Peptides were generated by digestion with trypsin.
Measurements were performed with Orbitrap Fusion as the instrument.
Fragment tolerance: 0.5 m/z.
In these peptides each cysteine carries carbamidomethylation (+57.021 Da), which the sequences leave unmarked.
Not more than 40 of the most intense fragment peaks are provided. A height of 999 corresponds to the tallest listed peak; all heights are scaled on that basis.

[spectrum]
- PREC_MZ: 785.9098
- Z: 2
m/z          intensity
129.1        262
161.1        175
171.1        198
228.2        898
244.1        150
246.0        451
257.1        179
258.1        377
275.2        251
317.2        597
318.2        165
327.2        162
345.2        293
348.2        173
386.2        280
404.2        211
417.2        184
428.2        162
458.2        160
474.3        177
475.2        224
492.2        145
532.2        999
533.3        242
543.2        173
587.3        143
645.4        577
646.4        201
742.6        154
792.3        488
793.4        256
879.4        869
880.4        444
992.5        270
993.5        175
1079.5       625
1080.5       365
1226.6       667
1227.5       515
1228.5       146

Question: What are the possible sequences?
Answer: TSGVFSLSFLGAEQK
Confidence: very strong, 99%

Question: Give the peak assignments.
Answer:
129.1,y(1)-H2O
161.1,a(2)
171.1,b(2)-H2O
228.2,b(3)-H2O
246.0,b(3)
257.1,y(2)-H2O
258.1,y(2)-NH3
275.2,y(2)
317.2,a(4)
327.2,b(4)-H2O
345.2,b(4)
386.2,y(3)-H2O
404.2,y(3)
458.2,y(4)-NH3
474.3,b(5)-H2O
475.2,y(4)
492.2,b(5)
532.2,y(5)
533.3,y(5) isotope
645.4,y(6)
646.4,y(6) isotope
792.3,y(7)
793.4,y(7) isotope
879.4,y(8)
880.4,y(8) isotope
992.5,y(9)
993.5,y(9) isotope
1079.5,y(10)
1080.5,y(10) isotope
1226.6,y(11)
1227.5,y(11) isotope

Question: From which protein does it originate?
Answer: Flavin reductase-like, FMN-binding (Tery_1919, Q114A0), residues 63 to 77.

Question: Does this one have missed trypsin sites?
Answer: No missed sites.

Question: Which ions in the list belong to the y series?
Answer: y2, y3, y4, y5, y6, y7, y8, y9, y10 and y11.

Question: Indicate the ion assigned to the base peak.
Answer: m/z 532.2: y(5), the last 5 residues (GAEQK), charge 1+.